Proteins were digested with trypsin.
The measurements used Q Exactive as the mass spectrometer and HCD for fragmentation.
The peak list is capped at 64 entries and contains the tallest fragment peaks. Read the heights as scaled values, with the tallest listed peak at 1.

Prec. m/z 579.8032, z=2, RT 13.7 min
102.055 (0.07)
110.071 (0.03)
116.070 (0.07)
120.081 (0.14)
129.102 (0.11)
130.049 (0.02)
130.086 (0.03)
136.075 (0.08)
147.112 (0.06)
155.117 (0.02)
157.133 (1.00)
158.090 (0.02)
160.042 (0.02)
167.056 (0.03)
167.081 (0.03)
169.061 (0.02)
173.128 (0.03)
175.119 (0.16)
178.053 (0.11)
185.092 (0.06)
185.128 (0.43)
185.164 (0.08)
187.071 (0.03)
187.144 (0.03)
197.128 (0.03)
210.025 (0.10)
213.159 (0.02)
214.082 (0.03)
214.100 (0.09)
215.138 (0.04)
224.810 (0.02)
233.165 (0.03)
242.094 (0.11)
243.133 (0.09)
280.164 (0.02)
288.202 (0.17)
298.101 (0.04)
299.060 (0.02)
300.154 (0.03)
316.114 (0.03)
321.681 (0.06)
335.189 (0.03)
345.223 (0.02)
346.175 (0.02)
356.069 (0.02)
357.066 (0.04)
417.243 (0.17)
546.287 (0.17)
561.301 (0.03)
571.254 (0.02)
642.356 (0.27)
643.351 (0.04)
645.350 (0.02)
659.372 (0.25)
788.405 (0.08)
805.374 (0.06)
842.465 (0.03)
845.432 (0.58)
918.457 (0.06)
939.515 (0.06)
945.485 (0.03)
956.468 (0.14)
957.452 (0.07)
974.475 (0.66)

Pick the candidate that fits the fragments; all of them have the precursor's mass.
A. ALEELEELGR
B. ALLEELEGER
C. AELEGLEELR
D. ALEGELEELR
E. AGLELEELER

It is D, ALEGELEELR.

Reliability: 99%
Annotated peaks:
y1+: 175.119
y2+: 288.202
y3+: 417.243
y4+: 546.287
y5+: 659.372
y6+: 788.405
y7+: 845.432
y8+: 974.475
b2+: 185.128
y1-NH3+: 158.090
y8-H2O+: 956.468
y8-NH3+: 957.452
a2+: 157.133
internal EG-H2O: 169.061
internal EG: 187.071
internal LE-CO: 215.138
internal LE: 243.133
internal EGE-H2O: 298.101
internal LEG: 300.154
internal EGE: 316.114
Imm-E: 102.055